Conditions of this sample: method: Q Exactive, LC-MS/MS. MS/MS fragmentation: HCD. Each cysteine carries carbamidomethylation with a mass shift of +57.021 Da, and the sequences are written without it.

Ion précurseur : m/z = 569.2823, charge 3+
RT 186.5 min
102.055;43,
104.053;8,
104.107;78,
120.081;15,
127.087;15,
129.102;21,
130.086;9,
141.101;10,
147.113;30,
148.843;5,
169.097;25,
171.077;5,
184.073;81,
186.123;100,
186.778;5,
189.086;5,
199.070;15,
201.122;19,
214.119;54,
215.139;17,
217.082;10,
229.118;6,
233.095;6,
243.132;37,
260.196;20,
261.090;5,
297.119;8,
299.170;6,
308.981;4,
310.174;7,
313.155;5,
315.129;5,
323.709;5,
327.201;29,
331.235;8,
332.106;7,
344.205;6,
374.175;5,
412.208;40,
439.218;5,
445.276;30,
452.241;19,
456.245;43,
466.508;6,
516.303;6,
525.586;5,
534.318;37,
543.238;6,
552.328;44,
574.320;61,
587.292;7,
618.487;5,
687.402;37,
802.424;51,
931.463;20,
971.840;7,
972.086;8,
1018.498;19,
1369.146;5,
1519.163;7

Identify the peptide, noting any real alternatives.
NVLEMTSEDLENALK
Confidence in the match: 99%

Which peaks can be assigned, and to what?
{"y1": 147.11, "y2": 260.20, "y3": 331.24, "y4": 445.28, "y5": 574.32, "y6": 687.40, "y6++": 344.21, "y7": 802.42, "y8": 931.46, "y9": 1018.50, "b2": 214.12, "b3": 327.20, "b4": 456.25, "b5": 587.29, "y1-H2O": 129.10, "y1-NH3": 130.09, "b3-NH3": 310.17, "b4-NH3": 439.22, "a2": 186.12, "int. TS-H2O": 171.08, "int. TS": 189.09, "int. SE-H2O": 199.07, "int. DL-CO": 201.12, "int. LE-CO": 215.14, "int. SE": 217.08, "int. DL": 229.12, "int. MT": 233.10, "int. LE": 243.13, "int. EM": 261.09, "int. ENA-H2O": 297.12, "int. NAL": 299.17, "int. ENA": 315.13, "int. SED": 332.11, "int. LEM": 374.18, "imm E": 102.06, "imm M": 104.05}

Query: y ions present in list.
y1, y2, y3, y4, y5, y6, y7, y8 and y9.

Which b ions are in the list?
b2, b3, b4 and b5.